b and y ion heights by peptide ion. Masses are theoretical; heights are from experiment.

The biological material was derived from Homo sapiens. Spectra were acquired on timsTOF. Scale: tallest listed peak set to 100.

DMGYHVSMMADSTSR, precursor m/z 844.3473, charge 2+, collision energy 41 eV
#1 304.0962 : 87 b3
#2 450.2307 : 58 y4
#3 467.1595 : 100 b4
#4 565.2576 : 68 y5
#5 604.2184 : 57 b5
#6 636.2947 : 40 y6
#7 703.2868 : 65 b6
#8 767.3352 : 51 y7
#9 790.3188 : 51 b7
#10 898.3757 : 29 y8
#11 985.4077 : 89 y9
#12 1084.4762 : 16 y10
#13 1221.5350 : 18 y11
#14 1238.4639 : 21 b11

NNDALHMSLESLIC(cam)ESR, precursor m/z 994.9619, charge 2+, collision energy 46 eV
#1 344.1201 : 42 b3
#2 391.1936 : 31 y3
#3 415.1572 : 83 b4
#4 528.2413 : 39 b5
#5 664.3083 : 56 y5
#6 665.3002 : 60 b6
#7 796.3406 : 43 b7
#8 864.4244 : 57 y7
#9 883.3727 : 21 b8
#10 993.4670 : 100 y8
#11 996.4567 : 64 b9
#12 1193.5830 : 55 y10
#13 1324.6235 : 71 y11
#14 1438.6995 : 18 b13

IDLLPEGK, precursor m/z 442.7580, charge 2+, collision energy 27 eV
#1 204.1343 : 22 y2
#2 333.1768 : 18 y3
#3 342.2024 : 16 b3
#4 430.2296 : 100 y4
#5 543.3137 : 23 y5
#6 552.3392 : 21 b5
#7 656.3978 : 40 y6
#8 771.4247 : 35 y7

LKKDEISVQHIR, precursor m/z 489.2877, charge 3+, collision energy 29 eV
#1 288.2030 : 24 y2
#2 370.2141 : 37 y6^2
#3 425.2619 : 100 y3
#4 426.7561 : 14 y7^2
#5 485.3082 : 83 b4
#6 548.7909 : 95 y9^2
#7 553.3205 : 64 y4
#8 612.8384 : 40 y10^2
#9 614.3508 : 58 b5
#10 652.3889 : 5 y5
#11 676.8859 : 43 y11^2
#12 739.4210 : 55 y6
#13 814.4669 : 29 b7
#14 852.5050 : 32 y7
#15 981.5476 : 32 y8
#16 1096.5746 : 48 y9

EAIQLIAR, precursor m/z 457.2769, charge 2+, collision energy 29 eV
#1 246.1561 : 26 y2
#2 359.2401 : 35 y3
#3 442.2296 : 42 b4
#4 472.3242 : 69 y4
#5 600.3828 : 100 y5
#6 713.4669 : 63 y6
#7 784.5040 : 31 y7

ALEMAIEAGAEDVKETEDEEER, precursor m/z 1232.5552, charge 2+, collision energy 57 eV
#1 314.1711 : 58 b3
#2 433.2041 : 63 y3
#3 445.2115 : 84 b4
#4 516.2487 : 44 b5
#5 562.2467 : 97 y4
#6 758.3753 : 63 b7
#7 829.4124 : 100 b8
#8 1086.5135 : 33 b11
#9 1164.5015 : 30 y9
#10 1201.5405 : 69 b12
#11 1263.5699 : 44 y10
#12 1300.6089 : 64 b13

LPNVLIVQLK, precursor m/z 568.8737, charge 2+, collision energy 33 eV
#1 325.1870 : 38 b3
#2 388.2554 : 41 y3
#3 424.2554 : 87 b4
#4 487.3239 : 100 y4
#5 537.3395 : 44 b5
#6 600.4079 : 40 y5
#7 650.4236 : 59 b6
#8 713.4920 : 74 y6
#9 749.4920 : 16 b7
#10 812.5604 : 54 y7
#11 926.6033 : 54 y8
#12 1023.6561 : 37 y9

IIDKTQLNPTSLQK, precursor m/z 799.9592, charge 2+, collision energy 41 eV
#1 342.2024 : 92 b3
#2 388.2554 : 31 y3
#3 470.2973 : 28 b4
#4 475.2875 : 44 y4
#5 571.3450 : 100 b5
#6 673.3879 : 65 y6
#7 787.4308 : 59 y7
#8 812.4876 : 20 b7
#9 900.5149 : 59 y8
#10 926.5306 : 67 b8
#11 1023.5833 : 69 b9
#12 1129.6212 : 26 y10
#13 1211.6631 : 76 b11
#14 1372.7430 : 14 y12

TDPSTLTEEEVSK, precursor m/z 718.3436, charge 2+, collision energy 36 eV
#1 333.2133 : 19 y3
#2 462.2558 : 44 y4
#3 502.2144 : 49 b5
#4 591.2985 : 89 y5
#5 615.2985 : 26 b6
#6 716.3461 : 38 b7
#7 720.3410 : 5 y6
#8 821.3887 : 100 y7
#9 934.4728 : 43 y8
#10 1035.5205 : 57 y9
#11 1122.5525 : 24 y10
#12 1219.6052 : 13 y11
#13 1289.5743 : 29 b12